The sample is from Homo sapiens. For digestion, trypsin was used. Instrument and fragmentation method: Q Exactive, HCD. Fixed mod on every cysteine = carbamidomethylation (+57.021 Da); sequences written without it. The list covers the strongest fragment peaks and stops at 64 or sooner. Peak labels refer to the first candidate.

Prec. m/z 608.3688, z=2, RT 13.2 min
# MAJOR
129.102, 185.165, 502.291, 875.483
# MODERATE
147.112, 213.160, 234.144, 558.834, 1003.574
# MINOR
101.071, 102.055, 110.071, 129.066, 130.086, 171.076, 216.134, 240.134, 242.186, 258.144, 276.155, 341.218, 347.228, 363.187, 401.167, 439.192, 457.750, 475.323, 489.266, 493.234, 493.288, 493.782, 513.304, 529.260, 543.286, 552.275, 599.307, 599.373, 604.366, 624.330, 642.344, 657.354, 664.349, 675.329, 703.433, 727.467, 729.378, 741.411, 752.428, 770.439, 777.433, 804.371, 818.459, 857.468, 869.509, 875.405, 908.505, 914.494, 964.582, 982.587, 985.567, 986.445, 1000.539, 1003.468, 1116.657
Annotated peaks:
147.112,y1+
234.144,y2+
347.228,y3+
475.323,y4+
604.366,y5+
703.433,y6+
818.459,y7+
875.483,y8+
1003.574,y9+
502.291,y9++
1116.657,y10+
558.834,y10++
213.160,b2+
513.304,b5+
741.411,b7+
869.509,b8+
982.587,b9+
129.102,y1-H2O+
130.086,y1-NH3+
216.134,y2-H2O+
857.468,y8-H2O+
985.567,y9-H2O+
493.288,y9-H2O++
493.782,y9-NH3++
964.582,b9-H2O+
185.165,a2+
240.134,int EK-H2O
242.186,int LK
258.144,int EK
401.167,int GDVE
102.055,imm. E
Best match: VLKGDVEKLSK - 99%
Mods: none; Chemical formula: C54H98N14O17; Monoisotopic mass: 1214.7234 Da; Precursor error: -0.3 ppm; Share of listed intensity explained: 74%; Cleavages seen: 10 of 10; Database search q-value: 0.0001; Taxon: Homo sapiens